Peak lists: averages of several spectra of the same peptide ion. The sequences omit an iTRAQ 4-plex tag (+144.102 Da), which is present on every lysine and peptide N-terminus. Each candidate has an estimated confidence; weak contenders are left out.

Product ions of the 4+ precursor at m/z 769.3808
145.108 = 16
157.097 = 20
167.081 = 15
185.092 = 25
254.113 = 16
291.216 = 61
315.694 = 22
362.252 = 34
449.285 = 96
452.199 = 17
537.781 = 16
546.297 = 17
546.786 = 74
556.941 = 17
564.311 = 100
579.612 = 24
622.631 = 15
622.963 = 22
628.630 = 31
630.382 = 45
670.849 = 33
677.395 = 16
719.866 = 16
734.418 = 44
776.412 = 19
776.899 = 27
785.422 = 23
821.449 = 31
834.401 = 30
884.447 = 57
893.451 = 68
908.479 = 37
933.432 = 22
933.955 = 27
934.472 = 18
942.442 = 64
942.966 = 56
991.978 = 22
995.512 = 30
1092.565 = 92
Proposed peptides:
#1 GKSS[Phospho]PKENPDDSEVPSSSGIDSAK - 70%
#2 GKS[Phospho]SPKENPDDSEVPSSSGIDSAK - 30%
Positional isomers that this scan does not fully resolve.
Annotation under the best match:
291.216,y1 +K
362.252,y2 +A
449.285,y3 +S
564.311,y4 +D
677.395,y5 +I
734.418,y6 +G
821.449,y7 +S
908.479,y8 +S
995.512,y9 +S
1092.565,y10 +P
546.786,y10^2+
670.849,b8^2+
834.401,b11^2+ +PDD
942.442,b13^2+ +SE
628.630,b13^3+
991.978,b14^2+ +V
546.297,y4-H2O
537.781,y10-H2O^2+
630.382,b4-H3PO4
315.694,b4-H3PO4^2+
785.422,b11-H3PO4^2+
893.451,b13-H3PO4^2+
933.432,b13-H2O^2+
157.097,int(PS-CO)
167.081,int(PS-H2O)
185.092,int(PS)
145.108,cleaved tag

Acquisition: Source species: Mus musculus. How were the ions fragmented? By HCD.